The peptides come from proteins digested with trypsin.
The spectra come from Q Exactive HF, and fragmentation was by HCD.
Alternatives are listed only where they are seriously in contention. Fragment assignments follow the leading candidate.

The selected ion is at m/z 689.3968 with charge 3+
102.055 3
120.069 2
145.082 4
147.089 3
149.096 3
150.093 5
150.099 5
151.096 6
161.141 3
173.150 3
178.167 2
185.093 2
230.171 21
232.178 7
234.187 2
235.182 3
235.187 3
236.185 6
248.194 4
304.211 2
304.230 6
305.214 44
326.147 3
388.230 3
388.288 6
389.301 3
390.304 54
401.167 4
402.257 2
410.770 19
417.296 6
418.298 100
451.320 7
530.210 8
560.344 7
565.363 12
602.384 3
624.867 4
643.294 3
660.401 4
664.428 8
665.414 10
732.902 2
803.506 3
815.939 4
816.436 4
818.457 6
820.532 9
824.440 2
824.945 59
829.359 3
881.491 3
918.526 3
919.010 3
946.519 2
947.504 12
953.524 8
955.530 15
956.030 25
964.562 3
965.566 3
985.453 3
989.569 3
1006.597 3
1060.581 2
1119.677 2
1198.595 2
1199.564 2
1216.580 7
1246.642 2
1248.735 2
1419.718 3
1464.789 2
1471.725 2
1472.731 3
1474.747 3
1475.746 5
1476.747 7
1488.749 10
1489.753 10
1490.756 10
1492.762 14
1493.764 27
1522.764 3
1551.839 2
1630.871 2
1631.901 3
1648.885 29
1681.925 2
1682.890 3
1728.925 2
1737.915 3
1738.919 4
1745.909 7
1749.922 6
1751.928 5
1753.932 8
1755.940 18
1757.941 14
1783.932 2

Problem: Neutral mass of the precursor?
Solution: 2065.169 Da, which is the difference m/z − 1.00728 multiplied by 3.

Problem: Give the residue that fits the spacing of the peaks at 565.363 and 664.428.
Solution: Gap: 99.065 | Match: valine (V) | Residue mass: 99.068

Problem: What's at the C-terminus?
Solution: Lysine (K)

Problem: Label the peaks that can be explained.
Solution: 102.055 is E immonium; 185.093 is int PS; 305.214 is intact tag; 390.304 is a1; 401.167 is int PSSE; 402.257 is y4-NH3++; 410.770 is y4++; 418.298 is b1; 451.320 is y1; 530.210 is int PSSEE; 560.344 is y7++; 565.363 is y2; 602.384 is b3; 624.867 is y8++; 643.294 is int PSSEEI; 664.428 is y3; 732.902 is y10++; 803.506 is y4-NH3; 815.939 is y12-H2O++; 816.436 is y12-NH3++; 818.457 is b5; 820.532 is y4; 824.945 is y12++; 918.526 is y5-NH3; 947.504 is b6; 989.569 is y6-NH3; 1006.597 is y6; 1060.581 is b7; 1119.677 is y7; 1246.642 is b9; 1248.735 is y8; 1464.789 is y10; 1551.839 is y11; 1630.871 is y12-H2O; 1648.885 is y12

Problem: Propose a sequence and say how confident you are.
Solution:
1. (tmtpro)-IPSSEEIADRVNK(tmtpro) (0.99)

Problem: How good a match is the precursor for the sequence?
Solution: Error +1.0 ppm vs. calculated m/z 689.3961.